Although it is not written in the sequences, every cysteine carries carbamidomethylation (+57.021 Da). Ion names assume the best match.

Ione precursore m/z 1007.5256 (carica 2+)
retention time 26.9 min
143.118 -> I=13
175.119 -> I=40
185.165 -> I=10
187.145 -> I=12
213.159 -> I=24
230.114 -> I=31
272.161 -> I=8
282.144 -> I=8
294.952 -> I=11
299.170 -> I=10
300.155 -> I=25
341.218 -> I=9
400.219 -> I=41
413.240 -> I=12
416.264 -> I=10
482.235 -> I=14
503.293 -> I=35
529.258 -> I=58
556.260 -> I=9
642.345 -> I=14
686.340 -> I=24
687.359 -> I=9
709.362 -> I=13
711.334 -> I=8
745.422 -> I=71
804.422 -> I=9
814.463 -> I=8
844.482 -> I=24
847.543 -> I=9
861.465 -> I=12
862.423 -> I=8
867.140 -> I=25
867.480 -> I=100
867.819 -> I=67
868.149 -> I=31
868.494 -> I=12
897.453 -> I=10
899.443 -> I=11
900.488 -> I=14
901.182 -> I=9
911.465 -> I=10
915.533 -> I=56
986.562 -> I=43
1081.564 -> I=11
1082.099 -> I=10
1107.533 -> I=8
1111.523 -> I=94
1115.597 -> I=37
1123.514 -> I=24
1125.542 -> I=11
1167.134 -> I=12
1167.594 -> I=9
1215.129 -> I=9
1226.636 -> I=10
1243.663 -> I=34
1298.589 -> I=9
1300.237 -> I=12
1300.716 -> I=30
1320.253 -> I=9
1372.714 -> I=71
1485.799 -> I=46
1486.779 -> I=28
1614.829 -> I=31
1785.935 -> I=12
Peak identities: y1 +R 175.119 | y3 +QL 416.264 | y4 +S 503.293 | y6 +EL 745.422 | y7 +V 844.482 | y8 +A 915.533 | y9 +A 986.562 | y10 +E 1115.597 | y11 +Q 1243.663 | y12 +E 1372.714 | y13 +I 1485.799 | y14 +E 1614.829 | b3 +(+42.01)-TQK 400.219 | b4 +E 529.258 | b5 +I 642.345 | b7 +EQ 899.443 | y11-17 1226.636 | b16-18^2+ 911.465 | internal AVE-18 282.144 | internal AVE 300.155 | internal AVEL 413.240
ID: (+42.01)-TQKEIEQEAAVELSQLR (confidence 95%)
Modifications: acetylation on the N-terminus; Monoisotopic mass: 2013.0378 Da; Precursor error: -0.6 ppm; Share of listed intensity explained: 46%; Cleavages seen: 12 of 16; Source protein: Cytochrome b-c1 complex subunit Rieske, mitochondrial (UQCRFS1, P47985); Location: 180-196; Observed mass: 2013.037 Da

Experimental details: Organism of origin: Homo sapiens. The sample: run type: fraction series; strain: Jurkat; material: cell lysate; extract: ubiquitinated peptides (COFRADIC enrichment); method: Q Exactive. The digestion used trypsin. Fragmentation used: HCD.